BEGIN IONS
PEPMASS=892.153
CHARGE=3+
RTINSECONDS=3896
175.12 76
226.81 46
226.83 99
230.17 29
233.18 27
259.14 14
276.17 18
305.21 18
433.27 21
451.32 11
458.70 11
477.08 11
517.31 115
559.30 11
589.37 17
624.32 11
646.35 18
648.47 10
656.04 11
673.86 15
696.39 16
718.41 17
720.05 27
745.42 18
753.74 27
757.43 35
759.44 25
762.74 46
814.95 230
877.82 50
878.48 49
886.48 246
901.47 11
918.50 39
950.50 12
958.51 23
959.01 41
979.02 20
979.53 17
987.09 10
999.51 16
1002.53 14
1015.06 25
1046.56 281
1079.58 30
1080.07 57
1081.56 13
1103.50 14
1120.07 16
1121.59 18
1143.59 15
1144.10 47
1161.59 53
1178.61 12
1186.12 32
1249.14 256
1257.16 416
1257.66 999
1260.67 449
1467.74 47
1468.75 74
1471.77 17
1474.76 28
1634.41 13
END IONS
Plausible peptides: {"(+304.21)-QREAEYK(+304.21)DWTIEQITR": "almost certain"}
Modified residues: a TMTpro tag on the N-terminus and a TMTpro tag on K7
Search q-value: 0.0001
Peak assignments:
- 175.12: y1
- 259.14: y2-NH3
- 276.17: y2
- 305.21: cleaved tag
- 433.27: b1
- 517.31: y4
- 589.37: b2
- 646.35: y5
- 718.41: b3
- 757.43: b7++
- 759.44: y6
- 814.95: b8++
- 886.48: p-NH3+++
- 901.47: b5-NH3
- 918.50: b5
- 958.51: b10++
- 959.01: b10++ iso1
- 979.02: y13++
- 1015.06: b11++
- 1046.56: y8
- 1079.58: b12++
- 1080.07: b12++ iso1
- 1081.56: b6
- 1121.59: y15++
- 1143.59: b13++
- 1161.59: y9

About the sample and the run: Digestion protease: trypsin. The mass spectrometer was Orbitrap Fusion Lumos.